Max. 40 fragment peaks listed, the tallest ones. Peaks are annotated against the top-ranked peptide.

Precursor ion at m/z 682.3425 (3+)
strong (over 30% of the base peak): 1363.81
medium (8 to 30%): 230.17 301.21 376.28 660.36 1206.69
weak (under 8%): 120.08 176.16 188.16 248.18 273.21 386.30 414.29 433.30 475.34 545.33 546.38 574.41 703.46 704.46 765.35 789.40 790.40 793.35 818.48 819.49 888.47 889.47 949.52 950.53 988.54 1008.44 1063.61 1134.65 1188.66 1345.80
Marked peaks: 376.28 y1 +K(tmt); 433.30 y2 +G; 546.38 y3 +L; 793.35 b7; 1008.44 b9 +SQ; 765.35 a7; 120.08 immonium F; 230.17 whole tag
Interpretation: DSGRDYVSQFEGSALGK(tmt)
Confidence in the match: strong
Also possible: none
Modified residues: a TMT 6/10/11-plex tag on K17; Molecular formula: C85[13C]4H138N23[15N]O31; Theoretical neutral mass: 2044.0064 Da; Mass error: -0.4 ppm; Explained intensity: 16%; Bonds covered: 5 of 16; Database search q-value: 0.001; Source protein: Apolipoprotein A-I (APOA1, P02647); Protein positions: 48-64; Protein's organism: Homo sapiens; Stretches of unproven order: D1-V7, S8-Q9, F10-A14

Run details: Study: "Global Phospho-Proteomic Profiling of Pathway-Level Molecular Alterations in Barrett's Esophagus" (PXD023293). The biological material was derived from Homo sapiens. Experimental condition: material: esophageal biopsy; multiplexed: Barrett's esophagus, paired adjacent normal and non-Barrett's control biopsies. Proteins were proteolysed with trypsin. Tandem mass spectra were obtained on Q Exactive HF-X. Fragment peaks have been charge-reduced to 1+ wherever their charge could be determined.